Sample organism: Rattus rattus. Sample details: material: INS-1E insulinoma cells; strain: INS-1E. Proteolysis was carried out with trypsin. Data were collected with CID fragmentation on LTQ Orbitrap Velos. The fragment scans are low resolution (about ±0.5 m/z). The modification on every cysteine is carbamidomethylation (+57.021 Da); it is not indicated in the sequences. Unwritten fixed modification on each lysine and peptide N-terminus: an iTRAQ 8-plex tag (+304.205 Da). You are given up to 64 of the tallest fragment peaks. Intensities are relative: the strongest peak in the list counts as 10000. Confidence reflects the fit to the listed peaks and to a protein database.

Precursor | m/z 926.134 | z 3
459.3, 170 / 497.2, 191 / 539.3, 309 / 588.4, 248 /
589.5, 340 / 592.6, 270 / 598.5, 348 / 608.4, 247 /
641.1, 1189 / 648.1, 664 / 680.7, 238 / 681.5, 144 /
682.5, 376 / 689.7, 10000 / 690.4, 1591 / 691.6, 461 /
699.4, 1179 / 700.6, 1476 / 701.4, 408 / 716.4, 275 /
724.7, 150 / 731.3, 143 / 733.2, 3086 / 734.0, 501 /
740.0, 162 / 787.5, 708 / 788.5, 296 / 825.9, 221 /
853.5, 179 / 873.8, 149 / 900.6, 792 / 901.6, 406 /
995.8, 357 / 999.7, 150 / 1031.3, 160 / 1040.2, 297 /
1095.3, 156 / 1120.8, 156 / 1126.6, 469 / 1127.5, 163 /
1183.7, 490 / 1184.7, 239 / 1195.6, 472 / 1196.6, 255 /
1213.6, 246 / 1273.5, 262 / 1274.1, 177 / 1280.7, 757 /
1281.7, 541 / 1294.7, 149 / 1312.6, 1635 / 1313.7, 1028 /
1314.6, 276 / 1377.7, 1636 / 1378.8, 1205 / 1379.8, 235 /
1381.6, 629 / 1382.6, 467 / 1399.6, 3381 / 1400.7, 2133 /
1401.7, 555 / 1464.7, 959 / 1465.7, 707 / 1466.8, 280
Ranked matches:
* SFCPGGTDSVSPPPSVIAQENLGR, firm
Mods: only the fixed ones
Calculated monoisotopic mass: 2775.3804 Da
Matched intensity: 78%
Cleavages seen: 13 of 23
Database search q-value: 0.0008
Protein: (E3-independent) E2 ubiquitin-conjugating enzyme (Ube2o, A0A8I6A0W6)
Residues: 310-333
Annotated peaks: y4 at 459.3; b2 at 539.3; y5 at 588.4; y12^2 at 641.1; y13^2 at 689.7; b3 at 699.4; b11^2 at 700.6; y6 at 716.4; y14^2 at 733.2; y7 at 787.5; y8 at 900.6; y8+i at 901.6; b8 at 1126.6; b8+i at 1127.5; y11 at 1183.7; y11+i at 1184.7; b9-H2O at 1195.6; b9-H2O+i at 1196.6; b9 at 1213.6; y12 at 1280.7; y12+i at 1281.7; b10 at 1312.6; b10+i at 1313.7; y13 at 1377.7; y13+i at 1378.8; b11-H2O at 1381.6; b11-H2O+i at 1382.6; b11 at 1399.6; b11+i at 1400.7; y14 at 1464.7; y14+i at 1465.7